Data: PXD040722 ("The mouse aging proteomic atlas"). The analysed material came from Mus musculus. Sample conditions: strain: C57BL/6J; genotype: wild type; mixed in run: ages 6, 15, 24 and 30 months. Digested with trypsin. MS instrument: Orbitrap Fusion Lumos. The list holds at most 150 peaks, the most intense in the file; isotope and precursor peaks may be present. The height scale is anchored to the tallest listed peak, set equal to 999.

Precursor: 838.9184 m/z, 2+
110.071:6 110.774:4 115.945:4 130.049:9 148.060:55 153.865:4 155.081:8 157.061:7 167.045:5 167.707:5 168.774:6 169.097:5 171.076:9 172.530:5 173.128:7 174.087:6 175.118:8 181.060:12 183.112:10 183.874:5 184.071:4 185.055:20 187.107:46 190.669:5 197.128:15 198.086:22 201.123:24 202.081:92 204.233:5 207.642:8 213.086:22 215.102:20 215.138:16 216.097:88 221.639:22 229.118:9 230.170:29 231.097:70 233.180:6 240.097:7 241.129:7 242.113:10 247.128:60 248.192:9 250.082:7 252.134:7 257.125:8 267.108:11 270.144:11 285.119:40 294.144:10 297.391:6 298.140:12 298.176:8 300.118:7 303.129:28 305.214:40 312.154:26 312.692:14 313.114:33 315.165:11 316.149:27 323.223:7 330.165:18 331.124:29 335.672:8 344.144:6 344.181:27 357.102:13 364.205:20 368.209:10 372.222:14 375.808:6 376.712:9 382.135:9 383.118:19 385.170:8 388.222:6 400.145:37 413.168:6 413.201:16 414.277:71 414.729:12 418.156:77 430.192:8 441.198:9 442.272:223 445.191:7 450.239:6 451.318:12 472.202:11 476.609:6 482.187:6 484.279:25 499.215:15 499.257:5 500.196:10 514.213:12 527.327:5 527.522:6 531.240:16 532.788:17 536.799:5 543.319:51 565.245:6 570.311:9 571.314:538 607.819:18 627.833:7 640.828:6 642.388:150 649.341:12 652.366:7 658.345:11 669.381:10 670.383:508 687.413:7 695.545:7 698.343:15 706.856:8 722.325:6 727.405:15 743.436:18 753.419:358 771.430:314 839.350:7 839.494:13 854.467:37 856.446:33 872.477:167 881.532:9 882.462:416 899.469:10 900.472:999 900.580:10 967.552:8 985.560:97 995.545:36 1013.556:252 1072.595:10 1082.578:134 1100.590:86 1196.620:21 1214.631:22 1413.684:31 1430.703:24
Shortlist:
1) [TMTpro]-HEVTEISNTDVE - 99%
Mods: a TMTpro tag on the N-terminus | Formula: C64[13C]7H114N16[15N]2O28 | Theoretical neutral mass: 1675.8225 Da | Explained intensity: 86% | Specificity: one end was not made by the enzyme
Peak annotations: 110.07: immonium H, 130.05: y1-H2O, 148.06: y1, 173.13: int VT-CO, 174.09: int SN-CO, 183.11: int VT-H2O, 184.07: int SN-H2O, 187.11: int DV-CO, 198.09: int NT-H2O, 201.12: int VT, 202.08: int SN, 213.09: int TE-H2O, 215.10: int DV, 216.10: int NT, 229.12: y2-H2O, 231.10: int TE, 247.13: y2, 285.12: int SNT-H2O, 298.14: int TDV-H2O, 303.13: int SNT, 305.21: cleaved tag, 312.15: int EVT-H2O, 313.11: int NTD-H2O, 315.17: int ISN, 316.15: int TDV, 330.17: int EVT, 331.12: int NTD, 344.14: y3-H2O, 344.18: int TEI, 414.28: a1, 418.16: int SNTD, 430.19: int NTDV, 442.27: b1, 445.19: y4-H2O, 543.32: a2, 571.31: b2, 607.82: b8^2, 642.39: a3, 649.34: b9-H2O^2, 652.37: b3-H2O, 658.35: b9^2, 670.38: b3, 706.86: b10-H2O^2, 743.44: a4, 753.42: b4-H2O, 771.43: b4, 872.48: a5, 882.46: b5-H2O, 900.47: b5, 985.56: a6, 995.55: b6-H2O, 1013.56: b6, 1072.60: a7, 1082.58: b7-H2O, 1100.59: b7, 1196.62: b8-H2O, 1214.63: b8, 1413.68: b10-NH3, 1430.70: b10